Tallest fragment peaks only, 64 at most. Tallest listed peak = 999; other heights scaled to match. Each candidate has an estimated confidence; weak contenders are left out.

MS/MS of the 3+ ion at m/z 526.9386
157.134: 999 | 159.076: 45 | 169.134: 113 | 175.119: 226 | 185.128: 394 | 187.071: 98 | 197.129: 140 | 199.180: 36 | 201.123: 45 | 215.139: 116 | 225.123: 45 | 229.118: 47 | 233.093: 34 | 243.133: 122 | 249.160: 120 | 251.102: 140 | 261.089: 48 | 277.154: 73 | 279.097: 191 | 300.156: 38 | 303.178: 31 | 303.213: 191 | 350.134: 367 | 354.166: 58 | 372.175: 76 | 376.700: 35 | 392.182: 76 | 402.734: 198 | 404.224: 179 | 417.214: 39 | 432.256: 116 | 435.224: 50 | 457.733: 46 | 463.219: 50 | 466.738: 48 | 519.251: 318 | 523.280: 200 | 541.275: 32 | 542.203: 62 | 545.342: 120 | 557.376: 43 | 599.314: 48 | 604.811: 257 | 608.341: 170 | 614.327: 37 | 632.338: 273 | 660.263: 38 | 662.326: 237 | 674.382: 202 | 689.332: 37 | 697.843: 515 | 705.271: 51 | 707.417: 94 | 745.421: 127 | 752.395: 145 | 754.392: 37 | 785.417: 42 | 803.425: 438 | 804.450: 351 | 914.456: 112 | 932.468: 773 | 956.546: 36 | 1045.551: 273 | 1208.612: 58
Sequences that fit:
1. ALADYLEEELEKR: 99%
Share of listed intensity explained: 71%
Source protein: Ribosomal silencing factor RsfS (rsfS, O67309)
Location: 47-59
Species: Aquifex aeolicus
Precursor neutral mass: 1577.794 Da
Residues whose order the peaks leave open: none
Fragment assignments:
157.134: 999 = a2 | 159.076: 45 = int AD-28 | 169.134: 113 = ? | 175.119: 226 = y1 | 185.128: 394 = b2 | 187.071: 98 = int AD | 197.129: 140 = ? | 199.180: 36 = ? | 201.123: 45 = ? | 215.139: 116 = int LE-28 | 225.123: 45 = int LE-18 | 229.118: 47 = ? | 233.093: 34 = ? | 243.133: 122 = int LE | 249.160: 120 = int YL-28 | 251.102: 140 = int DY-28 | 261.089: 48 = ? | 277.154: 73 = int YL | 279.097: 191 = int DY | 300.156: 38 = int LAD | 303.178: 31 = ? | 303.213: 191 = y2 | 350.134: 367 = int ADY | 354.166: 58 = int LEE-18 | 372.175: 76 = int LEE | 376.700: 35 = ? | 392.182: 76 = int DYL | 402.734: 198 = ? | 404.224: 179 = ? | 417.214: 39 = ? | 432.256: 116 = y3 | 435.224: 50 = ? | 457.733: 46 = y7-18^2 | 463.219: 50 = int LADY | 466.738: 48 = y7^2 | 519.251: 318 = ? | 523.280: 200 = y8^2 | 541.275: 32 = ? | 542.203: 62 = ? | 545.342: 120 = y4 | 557.376: 43 = ? | 599.314: 48 = ? | 604.811: 257 = y9^2 | 608.341: 170 = ? | 614.327: 37 = ? | 632.338: 273 = ? | 660.263: 38 = ? | 662.326: 237 = y10^2 | 674.382: 202 = y5 | 689.332: 37 = y11-17^2 | 697.843: 515 = y11^2 | 705.271: 51 = ? | 707.417: 94 = ? | 745.421: 127 = ? | 752.395: 145 = ? | 754.392: 37 = y12^2 | 785.417: 42 = y6-18 | 803.425: 438 = y6 | 804.450: 351 = ? | 914.456: 112 = y7-18 | 932.468: 773 = y7 | 956.546: 36 = ? | 1045.551: 273 = y8 | 1208.612: 58 = y9
Looks chimeric with: EESVDYLLLDTAGR (3+, m/z 527.60): y3 (303.178); y4 (404.224); y5 (519.251); y6 (632.338); y7 (745.421)

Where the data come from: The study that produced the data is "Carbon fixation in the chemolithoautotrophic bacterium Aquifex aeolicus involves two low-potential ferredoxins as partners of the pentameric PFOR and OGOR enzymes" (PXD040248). This sample is of Aquifex aeolicus origin. Sample details: strain: VF5; material: cells; medium: SME mineral medium with thiosulfate under H2/CO2; time: late exponential phase; extract: total protein extract (5% SDS), S-Trap digestion. Protein cleavage by trypsin. The spectra come from Q Exactive, and fragmentation was by HCD.